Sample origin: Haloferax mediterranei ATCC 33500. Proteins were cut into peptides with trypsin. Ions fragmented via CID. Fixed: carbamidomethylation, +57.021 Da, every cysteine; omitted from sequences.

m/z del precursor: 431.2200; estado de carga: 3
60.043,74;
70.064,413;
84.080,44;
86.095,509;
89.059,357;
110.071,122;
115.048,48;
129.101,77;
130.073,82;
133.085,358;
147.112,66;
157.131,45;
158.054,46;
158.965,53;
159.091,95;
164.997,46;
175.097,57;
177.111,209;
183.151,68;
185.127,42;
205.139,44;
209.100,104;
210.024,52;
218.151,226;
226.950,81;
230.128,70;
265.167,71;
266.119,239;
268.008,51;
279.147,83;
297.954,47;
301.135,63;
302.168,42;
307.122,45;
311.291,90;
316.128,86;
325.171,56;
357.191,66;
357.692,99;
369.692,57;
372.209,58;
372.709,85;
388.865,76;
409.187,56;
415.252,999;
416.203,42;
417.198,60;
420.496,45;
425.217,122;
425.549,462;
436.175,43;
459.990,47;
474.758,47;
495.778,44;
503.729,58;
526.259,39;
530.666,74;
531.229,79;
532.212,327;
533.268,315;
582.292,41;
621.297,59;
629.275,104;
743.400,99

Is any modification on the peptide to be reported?
No modification to report.

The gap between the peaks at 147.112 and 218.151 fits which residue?
Gap of 71.039 observed, consistent with residue mass 71.037 for alanine (A).

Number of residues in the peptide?
Residues: 11.

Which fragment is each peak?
[(147.112, "y1 +K"), (218.151, "y2 +A"), (533.268, "y4 +WE"), (743.400, "y6 +PL"), (372.209, "y6²⁺"), (582.292, "y10²⁺"), (129.101, "y1-H2O"), (279.147, "b3-H2O"), (416.203, "b4-H2O"), (209.100, "b4-NH3²⁺"), (531.229, "b5-H2O"), (532.212, "b5-NH3"), (266.119, "b5-H2O²⁺"), (629.275, "b6-NH3"), (425.217, "p-H2O³⁺"), (425.549, "p-NH3³⁺"), (316.128, "int. WE"), (526.259, "int. PLWE"), (70.064, "imm P"), (84.080, "imm K-NH3"), (86.095, "imm L/I"), (110.071, "imm H"), (159.091, "imm W")]

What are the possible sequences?
QPAHDPLWEAK (prob. 99%)